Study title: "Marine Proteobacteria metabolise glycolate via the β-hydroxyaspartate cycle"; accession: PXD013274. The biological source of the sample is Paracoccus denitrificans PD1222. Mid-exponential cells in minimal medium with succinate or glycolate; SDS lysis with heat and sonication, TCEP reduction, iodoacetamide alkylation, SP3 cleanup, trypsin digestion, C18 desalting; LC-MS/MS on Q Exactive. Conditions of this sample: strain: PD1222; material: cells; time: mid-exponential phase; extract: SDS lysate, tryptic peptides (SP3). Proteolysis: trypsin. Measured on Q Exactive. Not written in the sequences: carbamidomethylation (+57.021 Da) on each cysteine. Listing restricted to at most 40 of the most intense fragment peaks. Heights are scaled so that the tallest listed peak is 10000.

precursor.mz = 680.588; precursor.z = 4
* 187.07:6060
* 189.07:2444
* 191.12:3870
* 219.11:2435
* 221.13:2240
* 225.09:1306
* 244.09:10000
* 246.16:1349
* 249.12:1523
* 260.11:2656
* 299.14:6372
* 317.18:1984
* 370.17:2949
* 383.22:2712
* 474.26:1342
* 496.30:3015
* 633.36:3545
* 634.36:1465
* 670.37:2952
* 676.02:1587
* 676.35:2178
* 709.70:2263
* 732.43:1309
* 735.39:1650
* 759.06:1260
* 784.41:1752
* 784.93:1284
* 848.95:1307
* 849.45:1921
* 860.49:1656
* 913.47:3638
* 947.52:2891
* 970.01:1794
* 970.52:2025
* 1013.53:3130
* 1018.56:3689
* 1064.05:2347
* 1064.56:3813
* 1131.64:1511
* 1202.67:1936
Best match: GEGMAFTSLEEVEHALASGAVHLHAR 0.99
Mods: none
Formula: C117H183N35O38S
Calculated mass: 2718.3184 Da
Intensity explained: 79%
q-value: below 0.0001
From protein: DNA-directed RNA polymerase subunit beta' (rpoC, A1B017)
Position in protein: 525-550
Precursor neutral mass: 2718.323 Da
Order not shown by the fragments: G1-E2, M4-F6, E11-E13, G19-A20, A25-R26
Fragment assignments: y2 = 246.16, y3 = 383.22, y4 = 496.30, y5 = 633.36, y5^2+ = 317.18, y6 = 732.43, y8 = 860.49, y9 = 947.52, y9^2+ = 474.26, y10 = 1018.56, y11 = 1131.64, y12 = 1202.67, y13^2+ = 670.37, y16^2+ = 848.95, y17^2+ = 913.47, y18^2+ = 970.01, y19^2+ = 1013.53, y19^3+ = 676.02, y20^2+ = 1064.05, y20^3+ = 709.70, b2 = 187.07, b3 = 244.09, int(GM) = 189.07, int(AF-CO) = 191.12, int(AF) = 219.11, int(FT-CO) = 221.13, int(FT) = 249.12, int(GMA) = 260.11, y16^2+ M+1 = 849.45, y20^2+ M+1 = 1064.56